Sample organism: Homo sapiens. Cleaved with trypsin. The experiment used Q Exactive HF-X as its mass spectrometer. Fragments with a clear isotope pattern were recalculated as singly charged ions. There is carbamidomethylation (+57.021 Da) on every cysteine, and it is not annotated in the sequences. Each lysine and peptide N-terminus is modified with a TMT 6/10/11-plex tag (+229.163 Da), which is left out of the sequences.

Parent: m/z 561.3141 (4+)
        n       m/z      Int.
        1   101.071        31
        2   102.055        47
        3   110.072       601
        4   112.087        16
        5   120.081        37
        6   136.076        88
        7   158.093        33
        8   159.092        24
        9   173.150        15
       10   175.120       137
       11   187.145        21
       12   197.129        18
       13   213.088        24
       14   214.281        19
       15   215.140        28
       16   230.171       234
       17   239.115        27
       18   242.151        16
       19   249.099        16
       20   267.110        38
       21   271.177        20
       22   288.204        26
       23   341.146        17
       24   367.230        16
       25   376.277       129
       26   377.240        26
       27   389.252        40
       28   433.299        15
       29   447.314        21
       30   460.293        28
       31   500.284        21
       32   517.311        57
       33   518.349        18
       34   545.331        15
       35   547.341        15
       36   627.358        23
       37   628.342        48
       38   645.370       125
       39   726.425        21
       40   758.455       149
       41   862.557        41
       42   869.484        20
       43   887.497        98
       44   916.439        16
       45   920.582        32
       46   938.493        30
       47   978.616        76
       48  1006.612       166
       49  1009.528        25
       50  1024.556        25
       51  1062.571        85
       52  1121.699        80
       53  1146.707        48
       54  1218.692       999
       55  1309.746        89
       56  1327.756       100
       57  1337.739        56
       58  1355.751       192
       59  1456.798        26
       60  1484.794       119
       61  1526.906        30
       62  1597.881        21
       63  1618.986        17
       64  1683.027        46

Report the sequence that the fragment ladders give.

Converting the precursor at m/z 561.3141 (4+) to neutral mass gives 2241.227 Da.

y fragments, read from the C-terminus, starting with one water and one proton (19.018):
y1 175.120: +156.102 = R
y2 288.204: +113.084 = L/I
y3 389.252: +101.048 = T
y4 517.311: +128.059 = Q
y5 645.370: +128.059 = Q
y6 758.455: +113.085 = L/I
y7 887.497: +129.042 = E
y8 1024.556: +137.059 = H
From the last y ion to the intact peptide (MH+): 1217.68 = a stretch of undetermined residues

b series from the N-terminal end, starting value H+ (1.007):
b1 377.240: +376.233 = F with the terminal +229.16
b3 862.557: +485.317 = a gap (could be K(+229.16) + Q, in either order)
b5 1006.612: +144.055 = a gap (could be G + S, in either order)
b7 1218.692: +212.080 = a gap (could be D + P, in either order)
b8 1355.751: +137.059 = H
b9 1484.794: +129.043 = E
b10 1597.881: +113.087 = L/I

These singly charged ions give only part of the sequence: F<gap 485.317><gap 144.055><gap 212.080>HELQQTLR. Each L may be isoleucine.

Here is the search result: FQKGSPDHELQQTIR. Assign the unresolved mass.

485.317: QK(+229.16), 485.316 by calculation
144.055: GS, 144.053 by calculation
212.080: PD, 212.080 by calculation
Peptide mass: 2241.227 Da (calculated).

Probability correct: 0.99
Fragment ions: {"immonium Q": 101.071, "immonium E": 102.055, "immonium H": 110.072, "immonium R-NH3": 112.087, "immonium F": 120.081, "y(1)-NH3": 158.093, "y(1)": 175.120, "int TI-CO": 187.145, "int TI-H2O": 197.129, "int PD": 213.088, "int TI": 215.140, "cleaved tag": 230.171, "int HE-CO": 239.115, "int LQ": 242.151, "int HE-H2O": 249.099, "int HE": 267.110, "y(2)-NH3": 271.177, "y(2)": 288.204, "b(1)": 377.240, "y(3)": 389.252, "b(4)^2+": 460.293, "y(4)-NH3": 500.284, "y(4)": 517.311, "y(5)-H2O": 627.358, "y(5)-NH3": 628.342, "y(5)": 645.370, "y(6)": 758.455, "b(3)": 862.557, "y(13)^2+": 869.484, "y(7)": 887.497, "a(5)": 978.616, "b(5)": 1006.612, "y(8)": 1024.556, "b(7)": 1218.692, "a(8)": 1327.756, "b(8)-H2O": 1337.739, "b(8)": 1355.751, "a(9)": 1456.798, "b(9)": 1484.794, "b(10)": 1597.881}